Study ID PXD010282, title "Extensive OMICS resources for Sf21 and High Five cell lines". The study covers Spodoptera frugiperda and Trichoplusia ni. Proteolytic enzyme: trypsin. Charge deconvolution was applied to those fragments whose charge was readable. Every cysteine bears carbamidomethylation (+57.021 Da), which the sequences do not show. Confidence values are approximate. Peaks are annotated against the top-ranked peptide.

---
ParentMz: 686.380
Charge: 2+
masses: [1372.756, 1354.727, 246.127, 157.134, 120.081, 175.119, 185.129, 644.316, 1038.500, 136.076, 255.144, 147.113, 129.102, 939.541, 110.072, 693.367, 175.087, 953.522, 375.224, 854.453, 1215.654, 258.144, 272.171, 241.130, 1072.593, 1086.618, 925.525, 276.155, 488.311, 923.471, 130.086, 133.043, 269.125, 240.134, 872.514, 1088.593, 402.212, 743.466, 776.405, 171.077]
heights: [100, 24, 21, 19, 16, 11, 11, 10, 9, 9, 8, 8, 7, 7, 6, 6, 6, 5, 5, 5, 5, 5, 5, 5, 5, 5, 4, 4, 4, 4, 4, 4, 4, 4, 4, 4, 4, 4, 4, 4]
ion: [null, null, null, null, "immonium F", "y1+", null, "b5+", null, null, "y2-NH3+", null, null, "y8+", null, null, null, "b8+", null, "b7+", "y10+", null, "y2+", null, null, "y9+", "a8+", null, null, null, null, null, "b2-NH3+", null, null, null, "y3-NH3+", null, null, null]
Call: REFPNPLVFPR, probability 0.99
Calculated mass: 1370.7459 Da; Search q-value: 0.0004; Order not fixed by the main ion series: P4-N5, P6-L7